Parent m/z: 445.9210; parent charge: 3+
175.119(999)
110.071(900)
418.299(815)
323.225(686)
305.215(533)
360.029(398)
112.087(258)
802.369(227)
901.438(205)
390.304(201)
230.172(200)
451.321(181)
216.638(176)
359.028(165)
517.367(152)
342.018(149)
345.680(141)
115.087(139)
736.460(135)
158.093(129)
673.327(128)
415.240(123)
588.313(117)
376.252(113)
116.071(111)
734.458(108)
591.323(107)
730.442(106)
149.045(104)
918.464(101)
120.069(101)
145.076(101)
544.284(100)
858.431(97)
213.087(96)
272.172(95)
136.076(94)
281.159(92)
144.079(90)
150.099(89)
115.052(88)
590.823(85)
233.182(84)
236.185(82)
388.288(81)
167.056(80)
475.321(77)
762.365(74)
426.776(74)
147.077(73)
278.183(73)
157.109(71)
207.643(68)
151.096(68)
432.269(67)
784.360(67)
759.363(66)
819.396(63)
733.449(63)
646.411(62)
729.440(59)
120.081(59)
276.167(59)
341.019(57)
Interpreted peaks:
| m/z | ion |
|---|---|
| 175.119 | y1+ +R |
| 432.269 | y3+ +TR |
| 216.638 | y3++ |
| 281.159 | y4++ +E |
| 345.680 | y5++ +E |
| 819.396 | y6+ +E |
| 918.464 | y7+ +V |
| 418.299 | b1+ +[TMTpro]-L |
| 517.367 | b2+ +V |
| 646.411 | b3+ +E |
| 157.109 | y1-H2O+ |
| 158.093 | y1-NH3+ |
| 415.240 | y3-NH3+ |
| 544.284 | y4-NH3+ |
| 673.327 | y5-NH3+ |
| 802.369 | y6-NH3+ |
| 901.438 | y7-NH3+ |
| 390.304 | a1+ |
| 112.087 | imm(R-NH3) |
| 305.215 | tag ion |
Proposed sequence: [TMTpro]-LVEEETRR 99%
PTMs: a TMTpro tag on the N-terminus
Elemental formula: C50[13C]7H99N15[15N]2O19
Monoisotopic mass: 1334.7479 Da
Precursor error: -5.0 ppm
Explained intensity: 44%
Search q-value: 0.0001
Protein's organism: Homo sapiens
Observed mass: 1334.741 Da
Residues whose order the peaks leave open: T6-R7

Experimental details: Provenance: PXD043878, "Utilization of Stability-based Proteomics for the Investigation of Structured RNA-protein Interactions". Organism: Homo sapiens. Conditions of this sample: strain: LNCaP; material: nuclear lysate. Enzyme: trypsin. Precursors were fragmented using HCD; instrument: Orbitrap Exploris 480.